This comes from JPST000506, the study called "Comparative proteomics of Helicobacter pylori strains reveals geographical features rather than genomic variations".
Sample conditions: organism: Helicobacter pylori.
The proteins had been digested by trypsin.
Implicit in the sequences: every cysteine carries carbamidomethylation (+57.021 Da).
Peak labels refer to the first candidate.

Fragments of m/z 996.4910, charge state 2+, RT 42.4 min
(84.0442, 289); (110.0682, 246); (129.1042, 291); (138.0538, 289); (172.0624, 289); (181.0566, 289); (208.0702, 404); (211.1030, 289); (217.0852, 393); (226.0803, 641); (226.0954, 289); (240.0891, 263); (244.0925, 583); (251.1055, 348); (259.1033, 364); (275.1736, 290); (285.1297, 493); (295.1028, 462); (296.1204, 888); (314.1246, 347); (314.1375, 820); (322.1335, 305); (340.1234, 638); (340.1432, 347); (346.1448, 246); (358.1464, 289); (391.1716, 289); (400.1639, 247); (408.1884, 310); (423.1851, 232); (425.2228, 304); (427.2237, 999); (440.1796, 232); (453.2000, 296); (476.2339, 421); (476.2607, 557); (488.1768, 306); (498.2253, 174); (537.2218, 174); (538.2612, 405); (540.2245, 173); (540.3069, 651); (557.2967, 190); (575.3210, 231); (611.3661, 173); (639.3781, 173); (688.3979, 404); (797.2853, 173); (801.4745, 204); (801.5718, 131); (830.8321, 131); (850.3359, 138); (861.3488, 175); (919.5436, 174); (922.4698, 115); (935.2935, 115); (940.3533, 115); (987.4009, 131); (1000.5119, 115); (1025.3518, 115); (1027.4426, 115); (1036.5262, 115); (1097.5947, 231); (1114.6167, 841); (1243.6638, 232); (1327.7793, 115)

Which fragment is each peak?
275.1736: y3+
476.2339: y5+
575.3210: y6+
688.3979: y7+
801.4745: y8+
1114.6167: y11+
1243.6638: y12+
244.0925: b2+
358.1464: b3+
129.1042: y1-H2O+
557.2967: y6-H2O+
1000.5119: y10-NH3+
1097.5947: y11-NH3+
226.0803: b2-H2O+
340.1234: b3-H2O+
453.2000: b4-H2O+
861.3488: b7-NH3+
259.1033: internal SNG
296.1204: internal EPS-H2O
314.1375: internal EPS
427.2237: internal PSEI
540.3069: internal PSEIL
639.3781: internal PSEILV
84.0442: imm E-H2O

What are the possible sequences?
* ENNLDYEPSEILVSNGAK [very strong]

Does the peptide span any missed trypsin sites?
There are none.

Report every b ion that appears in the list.
b2 and b3.